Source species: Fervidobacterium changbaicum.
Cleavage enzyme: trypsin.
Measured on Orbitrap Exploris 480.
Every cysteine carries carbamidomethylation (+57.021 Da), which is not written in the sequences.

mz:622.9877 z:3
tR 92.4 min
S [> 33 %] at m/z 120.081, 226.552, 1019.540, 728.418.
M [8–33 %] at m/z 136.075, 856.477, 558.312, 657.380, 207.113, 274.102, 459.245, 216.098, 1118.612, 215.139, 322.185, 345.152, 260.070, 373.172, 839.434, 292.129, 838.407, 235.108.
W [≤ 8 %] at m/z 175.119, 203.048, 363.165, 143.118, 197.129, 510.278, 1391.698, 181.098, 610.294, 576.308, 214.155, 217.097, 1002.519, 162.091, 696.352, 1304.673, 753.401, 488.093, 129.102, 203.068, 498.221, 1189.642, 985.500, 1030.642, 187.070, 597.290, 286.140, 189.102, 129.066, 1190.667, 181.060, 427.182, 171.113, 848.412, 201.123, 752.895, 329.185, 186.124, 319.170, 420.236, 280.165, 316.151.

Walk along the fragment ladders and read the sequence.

Precursor m/z 622.9877, charge 3+, neutral mass 1865.941 Da.

y ladder, starting at 19.018 for water plus a proton, read from the C-terminus:
y1 175.119: +156.101 = R
y2 322.185: +147.066 = F
y3 459.245: +137.060 = H
y4 558.312: +99.067 = V
y5 657.380: +99.068 = V
y6 728.418: +71.038 = A
y7 856.477: +128.059 = Q
y8 1019.540: +163.063 = Y
y9 1118.612: +99.072 = V
y10 1189.642: +71.030 = A
y11 1304.673: +115.031 = D
y12 1391.698: +87.025 = S
From: last y ion; to: whole peptide (MH+); difference: 475.25 = a gap, left open

b-ion series, N-terminus onward, starting at 1.007 (a proton):
b2 235.108: +234.101 = a gap, perhaps A + Y, or F + S, or H + P
b3 363.165: +128.057 = Q
b? 848.412: +485.247 = a gap, left open

b 363.165 plus y 1391.698 differs from the neutral mass plus two protons by 113.09 = L/I

Putting the steps together: [gap 234.101]QLSDAVYQAVVHFR. This is not a full sequence. Mass does not tell L from I, so L stands for either.

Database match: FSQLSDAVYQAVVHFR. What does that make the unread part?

- FS: calculated 234.100, observed 234.101
Total: 1865.942 Da calculated, 1865.941 Da from the precursor.

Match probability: 0.99
Peak annotations: 120.08 (F immonium), 136.08 (Y immonium), 143.12 (AV-CO internal), 171.11 (AV internal), 175.12 (y1+), 187.07 (DA internal), 201.12 (LS internal), 207.11 (a2+), 216.10 (SQ internal), 217.10 (b2-H2O+), 235.11 (b2+), 274.10 (SDA internal), 286.14 (DAV internal), 292.13 (YQ internal), 316.15 (LSD internal), 322.19 (y2+), 345.15 (b3-H2O+), 363.17 (b3+), 373.17 (SDAV internal), 459.25 (y3+), 510.28 (y8++), 558.31 (y4+), 657.38 (y5+), 696.35 (y12++), 728.42 (y6+), 752.90 (y13++), 753.40 (y13++ M+1), 838.41 (b15-NH3++), 848.41 (b8+), 856.48 (y7+), 1002.52 (y8-NH3+), 1019.54 (y8+), 1118.61 (y9+), 1189.64 (y10+), 1304.67 (y11+), 1391.70 (y12+)